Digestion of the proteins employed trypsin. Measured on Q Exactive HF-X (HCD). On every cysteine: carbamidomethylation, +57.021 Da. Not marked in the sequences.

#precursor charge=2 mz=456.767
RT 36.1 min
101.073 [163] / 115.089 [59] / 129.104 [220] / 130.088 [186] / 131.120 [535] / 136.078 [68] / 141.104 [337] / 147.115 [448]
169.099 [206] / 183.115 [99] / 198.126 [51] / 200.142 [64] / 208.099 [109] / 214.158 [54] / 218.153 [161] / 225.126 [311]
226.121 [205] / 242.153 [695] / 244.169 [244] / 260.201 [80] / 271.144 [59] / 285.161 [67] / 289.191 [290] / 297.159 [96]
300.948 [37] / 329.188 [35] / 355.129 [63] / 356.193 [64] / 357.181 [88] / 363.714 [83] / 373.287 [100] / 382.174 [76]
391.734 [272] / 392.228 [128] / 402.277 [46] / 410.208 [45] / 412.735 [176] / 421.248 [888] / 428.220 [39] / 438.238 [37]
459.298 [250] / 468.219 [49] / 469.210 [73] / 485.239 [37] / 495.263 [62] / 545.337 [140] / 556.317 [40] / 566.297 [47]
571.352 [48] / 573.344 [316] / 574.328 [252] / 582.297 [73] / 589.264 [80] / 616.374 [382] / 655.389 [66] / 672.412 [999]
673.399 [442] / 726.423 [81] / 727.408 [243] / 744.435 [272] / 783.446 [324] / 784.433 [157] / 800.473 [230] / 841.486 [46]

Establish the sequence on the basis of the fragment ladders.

The neutral mass is 911.519 Da for the 2+ precursor at m/z 456.767.

In the y series, reading runs from the C-terminus and begins at water plus a proton (19.018):
y1 147.115: +128.097 = K
y2 260.201: +113.086 = L/I
y3 373.287: +113.086 = L/I
y5 545.337: +172.050 = tentatively D + G, order unknown
y6 616.374: +71.037 = A
y7 744.435: +128.061 = Q
y8 841.486: +97.051 = P
From the end of the y ladder to the whole peptide (MH+): 71.04 = A

b series, N-terminal end first, starting from the mass of a proton (1.007):
b2 169.099: +168.092 = tentatively A + P, order unknown
b3 297.159: +128.060 = Q

What the steps support is APQA[172.050 Da]LLK; they leave the rest open. Any L could be I.

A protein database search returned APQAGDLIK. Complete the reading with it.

172.050 = GD (calculated 172.048)
Peptide mass: 911.508 Da (calculated).

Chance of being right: 0.99
Fragment assignments: 101.073 -> Imm-Q, 129.104 -> y1-H2O, 130.088 -> y1-NH3, 141.104 -> a2, 147.115 -> y1, 169.099 -> b2, 260.201 -> y2, 297.159 -> b3, 357.181 -> int(AGDL), 363.714 -> y7-H2O++, 373.287 -> y3, 412.735 -> y8-NH3++, 421.248 -> y8++, 469.210 -> int(PQAGD), 545.337 -> y5, 582.297 -> int(PQAGDL), 616.374 -> y6, 726.423 -> y7-H2O, 727.408 -> y7-NH3, 744.435 -> y7, 841.486 -> y8
Likely also present: IQVNGLAAK/2 at m/z 457.28, with 218.153 -> y2, 242.153 -> b2, 289.191 -> y3, 402.277 -> y4, 459.298 -> y5, 573.344 -> y6, 672.412 -> y7, 800.473 -> y8